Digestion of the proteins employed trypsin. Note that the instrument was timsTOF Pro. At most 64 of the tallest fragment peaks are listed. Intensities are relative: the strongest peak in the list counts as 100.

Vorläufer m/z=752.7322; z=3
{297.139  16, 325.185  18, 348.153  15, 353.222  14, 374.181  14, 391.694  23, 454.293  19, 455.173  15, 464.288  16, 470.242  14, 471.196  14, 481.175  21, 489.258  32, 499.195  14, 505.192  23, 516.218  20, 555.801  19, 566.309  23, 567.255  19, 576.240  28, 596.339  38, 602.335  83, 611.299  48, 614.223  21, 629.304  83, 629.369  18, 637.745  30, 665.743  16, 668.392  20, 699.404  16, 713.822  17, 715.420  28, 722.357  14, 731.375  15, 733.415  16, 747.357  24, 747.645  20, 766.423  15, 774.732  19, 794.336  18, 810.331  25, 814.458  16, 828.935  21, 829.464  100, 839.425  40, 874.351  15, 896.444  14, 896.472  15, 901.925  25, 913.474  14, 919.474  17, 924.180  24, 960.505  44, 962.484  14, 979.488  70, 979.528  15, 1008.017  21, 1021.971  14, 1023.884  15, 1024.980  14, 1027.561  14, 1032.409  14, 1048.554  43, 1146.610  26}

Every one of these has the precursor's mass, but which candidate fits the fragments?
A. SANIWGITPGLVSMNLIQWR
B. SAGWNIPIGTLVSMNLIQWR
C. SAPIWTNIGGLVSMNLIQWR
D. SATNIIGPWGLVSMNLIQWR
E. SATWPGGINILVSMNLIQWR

B, sequence SAGWNIPIGTLVSMNLIQWR.

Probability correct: 0.99
Fragment matches:
y3 489.258
y4 602.335
y5 715.420
y6 829.464
y7 960.505
y9 1146.610
y14++ 814.458
b5 516.218
b6 629.304
b8 839.425
b9 896.472
b5-NH3 499.195
b6-H2O 611.299
b10-H2O 979.488
int. NIP 325.185